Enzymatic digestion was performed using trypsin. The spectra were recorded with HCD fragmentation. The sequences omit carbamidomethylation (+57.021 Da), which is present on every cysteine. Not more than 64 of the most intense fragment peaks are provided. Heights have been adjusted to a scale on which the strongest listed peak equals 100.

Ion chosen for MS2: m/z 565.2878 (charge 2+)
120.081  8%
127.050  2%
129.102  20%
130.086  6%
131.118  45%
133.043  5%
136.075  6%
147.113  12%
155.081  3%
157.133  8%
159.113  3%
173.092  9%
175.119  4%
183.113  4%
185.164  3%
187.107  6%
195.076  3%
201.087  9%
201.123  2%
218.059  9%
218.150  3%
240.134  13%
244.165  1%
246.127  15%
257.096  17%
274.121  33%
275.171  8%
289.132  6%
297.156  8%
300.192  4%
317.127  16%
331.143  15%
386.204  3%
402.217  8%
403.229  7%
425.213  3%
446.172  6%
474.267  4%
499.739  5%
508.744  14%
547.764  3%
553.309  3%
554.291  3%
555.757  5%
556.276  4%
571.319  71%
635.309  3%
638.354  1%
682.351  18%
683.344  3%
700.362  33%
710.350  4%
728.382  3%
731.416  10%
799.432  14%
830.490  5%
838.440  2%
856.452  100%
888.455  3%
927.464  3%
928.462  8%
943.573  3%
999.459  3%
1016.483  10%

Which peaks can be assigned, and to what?
y1 +K	147.113
y2 +A	218.150
y3 +G	275.171
y4 +Q	403.229
y5 +A	474.267
y6 +P	571.319
y7 +E	700.362
y8 +V	799.432
y9 +G	856.452
y10 +C	1016.483
y10 2+	508.744
b2 +LC	274.121
b3 +G	331.143
y1-H2O	129.102
y1-NH3	130.086
y2-NH3	201.123
y4-NH3	386.204
y6-NH3	554.291
y7-H2O	682.351
y9-H2O	838.440
y10-NH3	999.459
y10-H2O 2+	499.739
a2	246.127
p-H2O 2+	556.276
internal CG	218.059
internal PAQ	297.156
internal CGV	317.127
internal PAQGA	425.213
internal CGVE	446.172
imm C(cam)	133.043

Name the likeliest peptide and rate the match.
1. LCGVEPAQGAK | confident

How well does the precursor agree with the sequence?
The error is +1.2 ppm relative to the theoretical m/z of 565.2871.

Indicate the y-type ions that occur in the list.
y1, y2, y3, y4, y5, y6, y7, y8, y9 and y10.

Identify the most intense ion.
The ion at m/z 856.452 is y9, corresponding to the last 9 residues (GVEPAQGAK), charge 1+.